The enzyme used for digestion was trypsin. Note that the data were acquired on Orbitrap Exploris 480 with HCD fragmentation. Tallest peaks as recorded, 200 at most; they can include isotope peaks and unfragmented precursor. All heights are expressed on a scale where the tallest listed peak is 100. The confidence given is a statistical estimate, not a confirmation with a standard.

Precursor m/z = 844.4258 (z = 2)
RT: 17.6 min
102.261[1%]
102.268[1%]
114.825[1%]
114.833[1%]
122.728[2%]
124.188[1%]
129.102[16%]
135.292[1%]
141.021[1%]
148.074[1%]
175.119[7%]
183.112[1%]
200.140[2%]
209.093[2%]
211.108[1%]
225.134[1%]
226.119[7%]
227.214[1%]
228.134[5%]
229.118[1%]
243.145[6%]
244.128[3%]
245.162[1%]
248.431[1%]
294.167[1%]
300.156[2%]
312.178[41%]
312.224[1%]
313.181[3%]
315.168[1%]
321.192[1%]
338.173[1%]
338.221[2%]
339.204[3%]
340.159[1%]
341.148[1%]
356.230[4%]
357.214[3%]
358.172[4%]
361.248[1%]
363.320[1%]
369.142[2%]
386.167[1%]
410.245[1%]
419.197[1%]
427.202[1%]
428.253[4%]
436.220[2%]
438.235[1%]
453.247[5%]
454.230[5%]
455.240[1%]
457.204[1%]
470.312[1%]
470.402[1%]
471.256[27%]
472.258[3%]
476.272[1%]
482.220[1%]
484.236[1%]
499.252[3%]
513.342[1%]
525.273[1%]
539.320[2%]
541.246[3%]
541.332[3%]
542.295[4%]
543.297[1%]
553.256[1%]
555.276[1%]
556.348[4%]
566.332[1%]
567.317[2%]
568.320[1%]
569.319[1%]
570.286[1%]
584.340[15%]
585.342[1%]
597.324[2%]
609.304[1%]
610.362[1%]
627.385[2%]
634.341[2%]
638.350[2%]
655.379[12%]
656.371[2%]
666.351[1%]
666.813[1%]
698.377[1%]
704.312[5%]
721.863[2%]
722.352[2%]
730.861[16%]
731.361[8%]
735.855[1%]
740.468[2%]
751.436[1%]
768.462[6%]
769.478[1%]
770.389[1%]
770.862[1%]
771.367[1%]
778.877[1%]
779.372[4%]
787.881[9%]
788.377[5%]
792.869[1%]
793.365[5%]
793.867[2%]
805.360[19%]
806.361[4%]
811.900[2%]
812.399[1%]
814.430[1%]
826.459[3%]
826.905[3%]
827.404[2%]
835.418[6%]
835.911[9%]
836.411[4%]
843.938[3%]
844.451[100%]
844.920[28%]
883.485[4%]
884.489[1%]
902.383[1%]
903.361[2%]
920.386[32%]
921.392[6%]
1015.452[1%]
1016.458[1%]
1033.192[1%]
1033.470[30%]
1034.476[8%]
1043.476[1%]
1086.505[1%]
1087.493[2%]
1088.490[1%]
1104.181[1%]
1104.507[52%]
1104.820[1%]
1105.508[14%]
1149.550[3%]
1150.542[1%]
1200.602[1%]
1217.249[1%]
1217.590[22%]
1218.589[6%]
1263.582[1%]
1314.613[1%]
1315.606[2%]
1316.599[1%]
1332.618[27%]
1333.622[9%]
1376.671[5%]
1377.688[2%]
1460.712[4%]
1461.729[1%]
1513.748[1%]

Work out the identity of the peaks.
1104.51 is y9 | 312.18 is y2 | 920.39 is y7 | 1033.47 is y8 | 1332.62 is y11 | 471.26 is b4 | 1217.59 is y10 | 805.36 is y6 | 730.86 is y12++ | 584.34 is b5 | 1105.51 is y9 13C | 655.38 is b6 | 835.91 is p-NH3++ | 787.88 is y13++ | 1333.62 is y11 13C | 1034.48 is y8 13C | 731.36 is y12++ 13C | 175.12 is y1 | 1218.59 is y10 13C | 835.42 is p-H2O++ | 921.39 is y7 13C | 768.46 is b7 | 243.15 is internal-NK | 228.13 is b2 | 1376.67 is b12 | 788.38 is y13++ 13C | 453.25 is b4-H2O | 454.23 is b4-NH3 | 704.31 is y5 | 556.35 is a5 | 358.17 is internal-NKD | 356.23 is b3 | 1460.71 is y12 | 806.36 is y6 13C | 883.49 is b8 | 836.41 is p-NH3++ 13C | 779.37 is y13-NH3++ | 428.25 is internal-KDIA | 357.21 is internal-KDI | 541.25 is y4 | 244.13 is internal-KD | 339.20 is b3-NH3 | 472.26 is b4 13C | 313.18 is y2 13C | 567.32 is b5-NH3 | 638.35 is b6-NH3 | 627.39 is a6 | 903.36 is y7-NH3 | 722.35 is y12-NH3++ | 1315.61 is y11-H2O 13C | 300.16 is internal-DIA | 740.47 is a7 | 200.14 is a2 | 338.22 is b3-H2O | 1086.51 is y9-H2O | 1016.46 is y8-H2O 13C | 751.44 is b7-NH3 | 902.38 is y7-H2O | 1015.45 is y8-H2O | 294.17 is y2-H2O | 1316.60 is y11-H2O 13C2 | 1314.61 is y11-H2O | 427.20 is y3 | 609.30 is y10++ | 666.81 is y11++ | 211.11 is b2-NH3 | 585.34 is b5 13C | 778.88 is y13-H2O++ | 229.12 is internal-DI | 884.49 is b8 13C | 566.33 is b5-H2O | 568.32 is b5-NH3 13C

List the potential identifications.
- INKDIAIDTYNDHR (secure, 99%)